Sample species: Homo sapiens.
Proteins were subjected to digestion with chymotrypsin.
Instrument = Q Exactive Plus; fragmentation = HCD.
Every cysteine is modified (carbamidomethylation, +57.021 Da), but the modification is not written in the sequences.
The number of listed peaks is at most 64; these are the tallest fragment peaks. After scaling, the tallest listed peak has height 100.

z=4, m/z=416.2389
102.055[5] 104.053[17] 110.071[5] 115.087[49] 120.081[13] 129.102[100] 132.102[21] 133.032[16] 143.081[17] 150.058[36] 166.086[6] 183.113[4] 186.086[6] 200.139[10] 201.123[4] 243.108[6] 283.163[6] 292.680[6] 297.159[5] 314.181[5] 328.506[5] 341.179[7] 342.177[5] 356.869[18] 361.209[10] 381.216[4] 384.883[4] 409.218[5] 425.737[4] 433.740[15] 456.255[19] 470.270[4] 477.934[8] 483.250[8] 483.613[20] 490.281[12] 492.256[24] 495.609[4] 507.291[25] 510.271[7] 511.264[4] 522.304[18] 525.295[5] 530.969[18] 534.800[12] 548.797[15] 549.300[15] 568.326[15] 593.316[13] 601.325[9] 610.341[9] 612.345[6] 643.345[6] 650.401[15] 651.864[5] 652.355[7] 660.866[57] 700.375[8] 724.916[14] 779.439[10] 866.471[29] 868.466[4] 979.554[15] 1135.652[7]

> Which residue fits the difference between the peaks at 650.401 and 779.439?
Taking the difference yields 129.038, in agreement with glutamate (E), residue mass 129.043.

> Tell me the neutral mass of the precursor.
From (m/z − 1.00728) × 4 we get 1660.926 Da.

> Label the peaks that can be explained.
166.086 = y1; 409.218 = y3; 522.304 = y4; 650.401 = y5; 779.439 = y6; 866.471 = y7; 433.740 = y7++; 979.554 = y8; 490.281 = y8++; 1135.652 = y10; 568.326 = y10++; 660.866 = y12++; 724.916 = y13++; 483.613 = y13+++; 507.291 = y14+++; 530.969 = y15+++; 143.081 = b2; 381.216 = y6-H2O++; 651.864 = y12-H2O++; 652.355 = y12-NH3++; 510.271 = b6-NH3; 115.087 = a2; 183.113 = int(LS-H2O); 186.086 = int(GQ); 200.139 = int(AK); 201.123 = int(LS); 243.108 = int(GQG); 314.181 = int(KGQ); 342.177 = int(GQGV); 102.055 = immonium E; 120.081 = immonium F

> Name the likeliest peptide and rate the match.
AAAKGQGVLSEKLRSF
Confidence: near certain

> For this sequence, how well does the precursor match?
From the calculated m/z, 416.2388, an error of +0.3 ppm follows.